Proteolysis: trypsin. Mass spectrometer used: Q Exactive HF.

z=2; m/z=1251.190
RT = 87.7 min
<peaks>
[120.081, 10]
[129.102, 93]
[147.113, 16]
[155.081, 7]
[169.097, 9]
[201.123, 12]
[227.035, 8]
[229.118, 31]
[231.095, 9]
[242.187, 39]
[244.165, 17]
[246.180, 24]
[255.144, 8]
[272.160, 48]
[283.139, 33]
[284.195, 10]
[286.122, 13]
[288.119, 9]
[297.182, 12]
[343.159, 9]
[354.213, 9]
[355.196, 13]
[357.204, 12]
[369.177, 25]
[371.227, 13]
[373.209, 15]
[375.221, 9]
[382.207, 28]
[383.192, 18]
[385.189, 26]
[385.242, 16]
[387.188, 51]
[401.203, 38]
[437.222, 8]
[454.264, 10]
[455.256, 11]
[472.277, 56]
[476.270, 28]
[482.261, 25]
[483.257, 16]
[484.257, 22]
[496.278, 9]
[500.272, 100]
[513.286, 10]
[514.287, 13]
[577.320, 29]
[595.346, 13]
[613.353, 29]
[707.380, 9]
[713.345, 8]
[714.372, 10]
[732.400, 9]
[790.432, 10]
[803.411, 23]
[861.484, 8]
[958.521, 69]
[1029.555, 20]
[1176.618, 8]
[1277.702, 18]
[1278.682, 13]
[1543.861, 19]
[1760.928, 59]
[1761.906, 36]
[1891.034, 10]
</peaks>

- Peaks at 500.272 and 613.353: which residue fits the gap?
  The gap comes to 113.081. The residue that fits is leucine or isoleucine (L/I), residue mass 113.084.

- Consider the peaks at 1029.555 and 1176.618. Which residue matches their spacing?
  The observed gap, 147.063, agrees with the residue mass of phenylalanine (F), 147.068.

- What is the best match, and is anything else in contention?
  - VETGIIKPGMVVTFAPANVTTEVK (99%)

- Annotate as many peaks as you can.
  imm. F 120.081 | y1-H2O 129.102 | y1 147.113 | int. PG 155.081 | int. AP 169.097 | a2 201.123 | b2 229.118 | int. IK 242.187 | y2 246.180 | int. TGI 272.160 | int. PAN 283.139 | int. GII 284.195 | int. PGM 286.122 | int. ETG 288.119 | b4-H2O 369.177 | y3 375.221 | int. PANV 382.207 | int. PGMV 385.189 | int. TGII 385.242 | b4 387.188 | int. ETGI 401.203 | a5 472.277 | y4 476.270 | b5-H2O 482.261 | int. PANVT 483.257 | int. PGMVV 484.257 | b5 500.272 | y5 577.320 | b6-H2O 595.346 | b6 613.353 | y7 790.432 | y8 861.484 | y9 958.521 | y10 1029.555 | y11 1176.618 | b15 1543.861 | y17 1760.928

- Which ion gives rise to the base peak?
  Identity of m/z 500.272: b5 - the first 5 residues (VETGI), charge 1+.

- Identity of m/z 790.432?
  m/z 790.432 represents y7, namely the last 7 residues (NVTTEVK), charge 1+.

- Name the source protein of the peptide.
  Elongation factor 1-alpha (TEF1, A0A229Y823), residues 266 to 289; the same sequence is also encoded elsewhere (other genes: 1).